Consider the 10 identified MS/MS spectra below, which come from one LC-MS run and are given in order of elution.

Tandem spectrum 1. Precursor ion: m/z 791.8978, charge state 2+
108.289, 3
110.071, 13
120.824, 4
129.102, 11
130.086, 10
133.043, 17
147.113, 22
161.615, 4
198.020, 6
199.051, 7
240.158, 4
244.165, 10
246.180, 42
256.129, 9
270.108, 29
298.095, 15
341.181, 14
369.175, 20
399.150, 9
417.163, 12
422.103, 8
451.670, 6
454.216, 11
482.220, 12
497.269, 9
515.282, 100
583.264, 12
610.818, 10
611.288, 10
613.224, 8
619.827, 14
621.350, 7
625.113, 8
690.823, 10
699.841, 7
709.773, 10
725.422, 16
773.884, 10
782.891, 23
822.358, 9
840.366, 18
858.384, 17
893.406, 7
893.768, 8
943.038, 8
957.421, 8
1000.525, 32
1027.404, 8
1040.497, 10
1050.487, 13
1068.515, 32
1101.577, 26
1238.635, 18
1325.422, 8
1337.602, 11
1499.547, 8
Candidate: ALC[Carbamidomethyl]HTTSSPLPGDVK (0.99)
Modified residues: carbamidomethylation on C3; Chemical formula: C67H111N19O23S; Calculated mass: 1581.7821 Da; Observed mass: 1581.781 Da; Order taken from the database: A1-L2, T6-S8, P9-L10, P11-D13
Matched peaks: {"y1": 147.113, "y2": 246.180, "y5": 515.282, "y7": 725.422, "y10": 1000.525, "y11": 1101.577, "y12": 1238.635, "y12++": 619.827, "y13++": 699.841, "b4": 482.220, "b5": 583.264, "b8": 858.384, "b10": 1068.515, "b13": 1337.602, "y1-H2O": 129.102, "y1-NH3": 130.086, "y5-H2O": 497.269, "y12-H2O++": 610.818, "y13-H2O++": 690.823, "b8-H2O": 840.366, "b10-H2O": 1050.487, "parent-H2O++": 782.891, "int. PGD": 270.108, "int. C[Carbamidomethyl]H": 298.095, "int. PGDV": 369.175, "imm(H)": 110.071, "imm(C(cam))": 133.043}

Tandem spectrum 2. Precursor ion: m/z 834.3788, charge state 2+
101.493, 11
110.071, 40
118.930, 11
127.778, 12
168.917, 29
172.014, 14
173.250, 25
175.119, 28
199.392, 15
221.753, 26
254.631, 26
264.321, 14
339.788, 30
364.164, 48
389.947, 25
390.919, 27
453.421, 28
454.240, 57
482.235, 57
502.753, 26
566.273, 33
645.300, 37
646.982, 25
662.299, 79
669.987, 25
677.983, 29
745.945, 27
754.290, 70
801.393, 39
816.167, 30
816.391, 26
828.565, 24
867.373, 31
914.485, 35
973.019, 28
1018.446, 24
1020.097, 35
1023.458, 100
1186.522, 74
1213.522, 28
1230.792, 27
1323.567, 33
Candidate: SSGIHYGVITC[Carbamidomethyl]EGC[Carbamidomethyl]K (0.90)
Modified residues: carbamidomethylation on C11 and carbamidomethylation on C14; Chemical formula: C69H110N20O24S2; Calculated mass: 1666.7443 Da; Observed mass: 1666.743 Da; Order taken from the database: S1-I4, G7-V8, T10-E12, G13-K15
Matched peaks: {"y3": 364.164, "y6": 754.290, "y7": 867.373, "y9": 1023.458, "y10": 1186.522, "y11": 1323.567, "y11++": 662.299, "b5": 482.235, "b6": 645.300, "b8": 801.393, "b9": 914.485, "a5": 454.240, "imm(H)": 110.071}

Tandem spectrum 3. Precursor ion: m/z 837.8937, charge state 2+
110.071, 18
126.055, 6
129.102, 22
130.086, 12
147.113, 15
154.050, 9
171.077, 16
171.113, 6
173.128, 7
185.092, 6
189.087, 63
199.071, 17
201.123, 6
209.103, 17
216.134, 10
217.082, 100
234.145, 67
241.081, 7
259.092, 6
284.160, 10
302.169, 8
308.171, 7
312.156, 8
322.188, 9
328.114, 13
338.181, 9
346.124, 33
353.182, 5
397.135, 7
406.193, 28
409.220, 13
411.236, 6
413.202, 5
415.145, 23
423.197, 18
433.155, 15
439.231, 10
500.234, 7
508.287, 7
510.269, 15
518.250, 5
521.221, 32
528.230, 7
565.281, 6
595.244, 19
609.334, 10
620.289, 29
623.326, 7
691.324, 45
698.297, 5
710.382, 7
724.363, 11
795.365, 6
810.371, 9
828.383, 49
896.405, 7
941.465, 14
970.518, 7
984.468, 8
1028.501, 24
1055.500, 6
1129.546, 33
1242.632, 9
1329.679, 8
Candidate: SEESLTSLHAVDGDSK (0.99)
Modified residues: none; Chemical formula: C68H111N19O30; Calculated mass: 1673.7744 Da; Observed mass: 1673.773 Da; Order taken from the database: S1-E2, G13-D14
Matched peaks: {"y1": 147.113, "y2": 234.145, "y4": 406.193, "y5": 521.221, "y6": 620.289, "y7": 691.324, "y8": 828.383, "y9": 941.465, "y10": 1028.501, "y11": 1129.546, "y11++": 565.281, "y12": 1242.632, "b2": 217.082, "b3": 346.124, "b4": 433.155, "b9": 984.468, "b10": 1055.500, "y1-H2O": 129.102, "y1-NH3": 130.086, "y2-H2O": 216.134, "y8-H2O": 810.371, "b2-H2O": 199.071, "b3-H2O": 328.114, "b4-H2O": 415.145, "b5-H2O": 528.230, "a2": 189.087, "int. AV": 171.113, "int. SL-CO": 173.128, "int. SL": 201.123, "int. HA": 209.103, "int. EE-H2O": 241.081, "int. EE": 259.092, "int. SLT-H2O": 284.160, "int. SLT": 302.169, "int. HAV": 308.171, "int. LHA": 322.188, "int. SLH": 338.181, "int. SLHA": 409.220, "int. HAVD": 423.197, "int. TSLH": 439.231, "imm(H)": 110.071}

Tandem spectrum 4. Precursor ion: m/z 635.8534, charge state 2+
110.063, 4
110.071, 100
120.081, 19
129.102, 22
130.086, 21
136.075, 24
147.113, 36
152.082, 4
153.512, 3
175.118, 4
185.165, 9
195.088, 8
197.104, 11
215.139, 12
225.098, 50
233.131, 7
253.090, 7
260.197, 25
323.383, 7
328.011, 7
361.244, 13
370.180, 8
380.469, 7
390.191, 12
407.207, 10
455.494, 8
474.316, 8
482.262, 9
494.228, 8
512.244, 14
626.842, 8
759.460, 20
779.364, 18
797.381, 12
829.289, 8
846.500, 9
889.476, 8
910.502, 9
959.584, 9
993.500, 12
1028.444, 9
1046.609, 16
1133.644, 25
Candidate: HSSISPSTLTLK (0.99)
Modified residues: none; Chemical formula: C55H95N15O19; Calculated mass: 1269.6929 Da; Observed mass: 1269.692 Da; Order taken from the database: P6-T8
Matched peaks: {"y1": 147.113, "y2": 260.197, "y3": 361.244, "y7": 759.460, "y8": 846.500, "y9": 959.584, "y10": 1046.609, "y11": 1133.644, "b2": 225.098, "b5": 512.244, "b8": 797.381, "y1-H2O": 129.102, "y1-NH3": 130.086, "b4-H2O": 407.207, "b8-H2O": 779.364, "b8-H2O++": 390.191, "b10-H2O": 993.500, "a2": 197.104, "parent-H2O++": 626.842, "int. TL": 215.139, "imm(H)": 110.071}

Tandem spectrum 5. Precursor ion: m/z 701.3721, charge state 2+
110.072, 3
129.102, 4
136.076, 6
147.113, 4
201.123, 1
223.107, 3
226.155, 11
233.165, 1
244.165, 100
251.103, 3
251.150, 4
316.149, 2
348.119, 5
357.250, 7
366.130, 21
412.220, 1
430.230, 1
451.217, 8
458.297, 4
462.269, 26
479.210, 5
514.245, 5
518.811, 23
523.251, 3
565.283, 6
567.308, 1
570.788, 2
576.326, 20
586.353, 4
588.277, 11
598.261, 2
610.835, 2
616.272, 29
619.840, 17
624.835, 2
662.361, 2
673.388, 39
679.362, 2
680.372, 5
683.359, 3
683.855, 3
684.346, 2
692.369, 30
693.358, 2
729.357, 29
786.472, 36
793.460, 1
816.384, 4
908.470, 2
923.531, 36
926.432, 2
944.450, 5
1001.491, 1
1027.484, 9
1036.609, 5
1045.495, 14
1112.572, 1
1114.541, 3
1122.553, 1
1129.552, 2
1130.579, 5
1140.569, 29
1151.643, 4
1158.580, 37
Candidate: YSDLHISQTLPK (0.99)
Modified residues: none; Chemical formula: C63H100N16O20; Calculated mass: 1400.7300 Da; Observed mass: 1400.730 Da; Order taken from the database: none
Matched peaks: {"y1": 147.113, "y2": 244.165, "y3": 357.250, "y4": 458.297, "y5": 586.353, "y6": 673.388, "y7": 786.472, "y8": 923.531, "y8++": 462.269, "y9": 1036.609, "y9++": 518.811, "y10": 1151.643, "y10++": 576.326, "y11++": 619.840, "b2": 251.103, "b3": 366.130, "b4": 479.210, "b5": 616.272, "b6": 729.357, "b7": 816.384, "b8": 944.450, "b9": 1045.495, "b9++": 523.251, "b10": 1158.580, "y1-H2O": 129.102, "y2-H2O": 226.155, "y11-H2O++": 610.835, "b3-H2O": 348.119, "b5-H2O": 598.261, "b8-H2O": 926.432, "b9-H2O": 1027.484, "b9-H2O++": 514.245, "b10-H2O": 1140.569, "b10-H2O++": 570.788, "a2": 223.107, "a4": 451.217, "a5": 588.277, "a10": 1130.579, "parent-H2O++": 692.369, "int. IS": 201.123, "int. LH": 251.150, "int. SDL": 316.149, "int. ISQT": 430.230, "imm(H)": 110.072, "imm(Y)": 136.076}

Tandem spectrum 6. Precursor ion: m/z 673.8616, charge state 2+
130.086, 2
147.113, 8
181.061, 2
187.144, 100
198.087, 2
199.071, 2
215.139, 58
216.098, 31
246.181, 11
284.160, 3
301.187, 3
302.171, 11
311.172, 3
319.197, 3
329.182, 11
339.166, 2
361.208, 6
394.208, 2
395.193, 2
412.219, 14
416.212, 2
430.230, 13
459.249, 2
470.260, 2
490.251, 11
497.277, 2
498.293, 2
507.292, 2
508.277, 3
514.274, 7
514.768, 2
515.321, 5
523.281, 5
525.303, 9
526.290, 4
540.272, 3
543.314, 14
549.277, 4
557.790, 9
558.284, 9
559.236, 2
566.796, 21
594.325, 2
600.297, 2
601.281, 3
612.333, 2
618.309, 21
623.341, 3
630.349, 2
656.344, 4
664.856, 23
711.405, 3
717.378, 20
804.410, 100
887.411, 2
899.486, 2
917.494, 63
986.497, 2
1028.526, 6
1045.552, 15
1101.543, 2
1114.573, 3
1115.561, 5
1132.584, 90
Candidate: TLSQLSVQEDVK (0.99)
Modified residues: none; Chemical formula: C57H99N15O22; Calculated mass: 1345.7089 Da; Observed mass: 1345.709 Da; Order taken from the database: none
Matched peaks: {"y1": 147.113, "y2": 246.181, "y3": 361.208, "y4": 490.251, "y5": 618.309, "y6": 717.378, "y7": 804.410, "y8": 917.494, "y8++": 459.249, "y9": 1045.552, "y9++": 523.281, "y10": 1132.584, "y10++": 566.796, "y11++": 623.341, "b2": 215.139, "b3": 302.171, "b4": 430.230, "b5": 543.314, "b6": 630.349, "b10": 1101.543, "y1-NH3": 130.086, "y5-H2O": 600.297, "y5-NH3": 601.281, "y8-H2O": 899.486, "y9-NH3": 1028.526, "y9-H2O++": 514.274, "y9-NH3++": 514.768, "y10-H2O": 1114.573, "y10-NH3": 1115.561, "y10-H2O++": 557.790, "y10-NH3++": 558.284, "b3-H2O": 284.160, "b4-H2O": 412.219, "b5-H2O": 525.303, "b5-NH3": 526.290, "b6-H2O": 612.333, "b7-H2O": 711.405, "a2": 187.144, "a5": 515.321, "parent-H2O++": 664.856, "int. SQ-H2O": 198.087, "int. SQ": 216.098, "int. LSQ-H2O": 311.172, "int. LSQ": 329.182, "int. SQLS": 416.212}

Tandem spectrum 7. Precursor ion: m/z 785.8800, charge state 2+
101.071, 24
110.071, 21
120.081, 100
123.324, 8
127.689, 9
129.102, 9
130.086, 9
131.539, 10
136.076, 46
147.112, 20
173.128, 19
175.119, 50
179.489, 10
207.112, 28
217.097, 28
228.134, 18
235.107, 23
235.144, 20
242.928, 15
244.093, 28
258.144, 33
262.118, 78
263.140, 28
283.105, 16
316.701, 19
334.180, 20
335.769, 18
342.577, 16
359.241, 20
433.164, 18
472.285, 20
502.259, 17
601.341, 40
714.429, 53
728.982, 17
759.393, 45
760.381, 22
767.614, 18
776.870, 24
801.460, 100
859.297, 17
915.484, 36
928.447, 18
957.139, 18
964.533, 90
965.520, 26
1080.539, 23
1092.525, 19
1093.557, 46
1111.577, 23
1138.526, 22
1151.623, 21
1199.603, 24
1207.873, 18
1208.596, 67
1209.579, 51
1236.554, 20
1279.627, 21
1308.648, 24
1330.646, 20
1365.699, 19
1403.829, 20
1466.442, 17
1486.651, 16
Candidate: FSQDEYSLNQAIR (0.99)
Modified residues: none; Chemical formula: C68H103N19O24; Calculated mass: 1569.7423 Da; Observed mass: 1569.745 Da; Order taken from the database: F1-S2, N9-Q10, A11-I12
Matched peaks: {"y1": 175.119, "y3": 359.241, "y5": 601.341, "y6": 714.429, "y7": 801.460, "y8": 964.533, "y9": 1093.557, "y10": 1208.596, "b2": 235.107, "b2-H2O": 217.097, "a2": 207.112, "parent-H2O++": 776.870, "imm(Q)": 101.071, "imm(F)": 120.081, "imm(Y)": 136.076}

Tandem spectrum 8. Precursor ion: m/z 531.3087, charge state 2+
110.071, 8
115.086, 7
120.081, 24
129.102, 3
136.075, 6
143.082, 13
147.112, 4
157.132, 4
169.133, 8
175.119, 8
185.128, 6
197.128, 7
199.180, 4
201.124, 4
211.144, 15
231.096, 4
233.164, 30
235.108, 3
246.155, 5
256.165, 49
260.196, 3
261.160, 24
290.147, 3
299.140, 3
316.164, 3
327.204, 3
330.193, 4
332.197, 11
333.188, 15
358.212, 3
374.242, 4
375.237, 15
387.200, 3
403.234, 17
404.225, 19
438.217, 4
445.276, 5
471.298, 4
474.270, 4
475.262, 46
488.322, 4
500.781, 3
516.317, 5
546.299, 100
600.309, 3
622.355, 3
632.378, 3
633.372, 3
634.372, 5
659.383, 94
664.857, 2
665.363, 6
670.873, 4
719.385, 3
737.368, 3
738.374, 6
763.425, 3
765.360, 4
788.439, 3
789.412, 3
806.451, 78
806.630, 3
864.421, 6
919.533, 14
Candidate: AALFLAAASAR (0.99)
Modified residues: none; Chemical formula: C48H80N14O13; Calculated mass: 1060.6029 Da; Observed mass: 1060.603 Da; Order taken from the database: none
Matched peaks: {"y1": 175.119, "y2": 246.155, "y3": 333.188, "y4": 404.225, "y5": 475.262, "y6": 546.299, "y7": 659.383, "y7++": 330.193, "y8": 806.451, "y9": 919.533, "b2": 143.082, "b3": 256.165, "b4": 403.234, "b5": 516.317, "y3-NH3": 316.164, "y4-NH3": 387.200, "y8-H2O": 788.439, "a2": 115.086, "a4": 375.237, "a5": 488.322, "int. AL-CO": 157.132, "int. AL": 185.128, "int. LF-CO": 233.164, "int. LF": 261.160, "int. LAAA": 327.204, "int. ALF": 332.197, "int. LFL": 374.242, "imm(F)": 120.081}

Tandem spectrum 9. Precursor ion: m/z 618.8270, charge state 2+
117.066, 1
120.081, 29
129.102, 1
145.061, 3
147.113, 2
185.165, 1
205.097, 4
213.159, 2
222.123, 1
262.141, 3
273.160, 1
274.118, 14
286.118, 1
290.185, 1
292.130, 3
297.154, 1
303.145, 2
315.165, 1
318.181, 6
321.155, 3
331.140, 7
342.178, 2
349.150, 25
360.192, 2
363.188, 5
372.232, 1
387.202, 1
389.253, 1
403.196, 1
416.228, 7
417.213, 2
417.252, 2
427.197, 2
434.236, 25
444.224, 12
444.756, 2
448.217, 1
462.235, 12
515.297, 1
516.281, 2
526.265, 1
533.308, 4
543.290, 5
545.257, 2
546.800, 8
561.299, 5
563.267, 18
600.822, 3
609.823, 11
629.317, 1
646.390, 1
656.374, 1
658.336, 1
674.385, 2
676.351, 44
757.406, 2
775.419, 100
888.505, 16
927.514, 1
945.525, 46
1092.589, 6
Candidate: GSFGIVIEATDK (0.99)
Modified residues: none; Chemical formula: C55H89N13O19; Calculated mass: 1235.6398 Da; Observed mass: 1235.639 Da; Order taken from the database: G1-S2, E8-A9
Matched peaks: {"y1": 147.113, "y2": 262.141, "y3": 363.188, "y5": 563.267, "y6": 676.351, "y7": 775.419, "y8": 888.505, "y8++": 444.756, "y9": 945.525, "y10": 1092.589, "y10++": 546.800, "b2": 145.061, "b3": 292.130, "b4": 349.150, "b5": 462.235, "b6": 561.299, "b7": 674.385, "y1-H2O": 129.102, "y5-H2O": 545.257, "y6-H2O": 658.336, "y7-H2O": 757.406, "y9-H2O": 927.514, "b3-H2O": 274.118, "b4-H2O": 331.140, "b5-H2O": 444.224, "b6-H2O": 543.290, "b7-H2O": 656.374, "a2": 117.066, "a4": 321.155, "a6": 533.308, "a7": 646.390, "parent-H2O++": 609.823, "int. IV-CO": 185.165, "int. FG": 205.097, "int. IV": 213.159, "int. FGI": 318.181, "int. FGIV": 417.252, "imm(F)": 120.081}

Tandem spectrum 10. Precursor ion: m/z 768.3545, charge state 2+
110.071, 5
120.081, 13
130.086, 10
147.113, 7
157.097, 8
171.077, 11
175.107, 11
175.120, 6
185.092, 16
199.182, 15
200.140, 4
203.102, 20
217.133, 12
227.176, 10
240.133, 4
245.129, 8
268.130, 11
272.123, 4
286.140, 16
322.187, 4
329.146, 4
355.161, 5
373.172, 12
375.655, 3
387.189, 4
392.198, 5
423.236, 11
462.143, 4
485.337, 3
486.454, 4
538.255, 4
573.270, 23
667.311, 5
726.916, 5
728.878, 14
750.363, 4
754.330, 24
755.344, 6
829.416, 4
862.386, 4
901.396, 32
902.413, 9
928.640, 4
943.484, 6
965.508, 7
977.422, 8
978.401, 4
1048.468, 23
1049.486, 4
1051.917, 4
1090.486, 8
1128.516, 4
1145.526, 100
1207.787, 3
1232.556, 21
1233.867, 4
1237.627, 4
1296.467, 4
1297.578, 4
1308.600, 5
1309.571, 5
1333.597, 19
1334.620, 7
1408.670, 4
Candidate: TTTSPFFSEDTFR (0.99)
Modified residues: none; Chemical formula: C69H98N16O24; Calculated mass: 1534.6940 Da; Observed mass: 1534.694 Da; Order taken from the database: none
Matched peaks: {"y1": 175.120, "y2": 322.187, "y3": 423.236, "y4": 538.255, "y5": 667.311, "y6": 754.330, "y7": 901.396, "y8": 1048.468, "y9": 1145.526, "y9++": 573.270, "y10": 1232.556, "y11": 1333.597, "b2": 203.102, "y9-NH3": 1128.516, "b2-H2O": 185.092, "b3-H2O": 286.140, "b4-H2O": 373.172, "a2": 175.107, "int. PF-CO": 217.133, "int. PF": 245.129, "int. TTSP": 387.189, "int. PFF": 392.198, "imm(F)": 120.081}

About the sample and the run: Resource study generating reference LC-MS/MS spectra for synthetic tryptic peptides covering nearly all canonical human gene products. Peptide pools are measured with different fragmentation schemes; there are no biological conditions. Recorded for this sample: run type: standard. MS/MS fragmentation: HCD. Material: synthetic peptides.